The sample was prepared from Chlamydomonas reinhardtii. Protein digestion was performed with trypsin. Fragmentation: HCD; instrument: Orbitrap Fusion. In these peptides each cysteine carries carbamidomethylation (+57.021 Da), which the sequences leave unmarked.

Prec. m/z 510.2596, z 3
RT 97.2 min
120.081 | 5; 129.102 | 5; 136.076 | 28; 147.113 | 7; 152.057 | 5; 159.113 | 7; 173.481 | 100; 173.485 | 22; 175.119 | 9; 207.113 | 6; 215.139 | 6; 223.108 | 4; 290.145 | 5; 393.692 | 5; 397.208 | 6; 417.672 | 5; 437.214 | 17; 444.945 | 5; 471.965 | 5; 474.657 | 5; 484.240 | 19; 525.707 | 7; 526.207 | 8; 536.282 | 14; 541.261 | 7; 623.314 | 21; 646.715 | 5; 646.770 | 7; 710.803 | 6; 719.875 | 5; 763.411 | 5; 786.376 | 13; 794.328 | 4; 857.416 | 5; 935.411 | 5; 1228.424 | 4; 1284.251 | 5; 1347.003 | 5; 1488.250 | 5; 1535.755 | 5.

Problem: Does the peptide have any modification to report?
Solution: None.

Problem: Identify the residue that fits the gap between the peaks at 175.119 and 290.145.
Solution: The peaks are 115.026 apart, matching aspartate (D) with residue mass 115.027.

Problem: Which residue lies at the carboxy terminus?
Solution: Arginine, R.

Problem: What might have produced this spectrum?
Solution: LTTADGLAYSVFDR [confident]

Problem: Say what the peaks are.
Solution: y1 +R (175.119); y2 +D (290.145); y3 +F (437.214); y4 +V (536.282); y5 +S (623.314); y6 +Y (786.376); y6++ (393.692); y7 +A (857.416); b2 +LT (215.139); b5-H2O (484.240); b6-H2O (541.261); imm F (120.081); imm Y (136.076)